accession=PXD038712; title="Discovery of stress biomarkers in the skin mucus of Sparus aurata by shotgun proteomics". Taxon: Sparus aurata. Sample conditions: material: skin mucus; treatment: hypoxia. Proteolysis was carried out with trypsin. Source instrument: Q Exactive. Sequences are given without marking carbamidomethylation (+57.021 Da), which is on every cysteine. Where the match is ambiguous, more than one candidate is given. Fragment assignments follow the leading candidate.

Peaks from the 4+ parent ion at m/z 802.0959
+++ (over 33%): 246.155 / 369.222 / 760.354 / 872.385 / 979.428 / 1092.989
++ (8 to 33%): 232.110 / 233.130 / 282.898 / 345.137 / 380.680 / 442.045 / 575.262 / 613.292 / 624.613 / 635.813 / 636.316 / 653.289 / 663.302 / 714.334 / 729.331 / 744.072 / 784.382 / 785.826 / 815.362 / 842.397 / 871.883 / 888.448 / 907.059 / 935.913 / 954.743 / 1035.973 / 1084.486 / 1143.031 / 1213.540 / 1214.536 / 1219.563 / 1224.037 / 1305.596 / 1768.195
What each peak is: y2 at 246.155; y20^2 at 979.428; y7 at 760.354; y17^2 13C at 872.385; y22^2 at 1092.989; y19^2 at 935.913; y21^2 at 1035.973; y17^2 at 871.883; y24^3 at 815.362; y22-17^2 at 1084.486; b3 at 345.137; y8 at 888.448; y24-18^2 at 1213.540; y20^3 at 653.289; y12 at 1305.596; y6 at 663.302; y7^2 at 380.680
Peptide call: TDQGSDGTCVNISGAGGHDASNSEKPQSSDAR, probability 90%
PTMs: only the fixed ones
Molecular formula: C123H197N43O56S
Mass error: -2.0 ppm
Intensity explained: 63%
Bond coverage: 12 of 31
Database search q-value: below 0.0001
Protein: Testis specific protein Y-linked (tspy, A0A671W5N5)
Taxon: Sparus aurata
Measured neutral mass: 3204.354 Da
Stretches of unproven order: T1-Q3, G4-T8, C9-V10, G14-A15, G16-A20, S21-E24, Q27-D30, A31-R32
Looks chimeric with: M[Oxidation]LQENQQTDEPPR (2+), giving y3 at 369.222; y5 at 613.292; y6 at 714.334; y7 at 842.397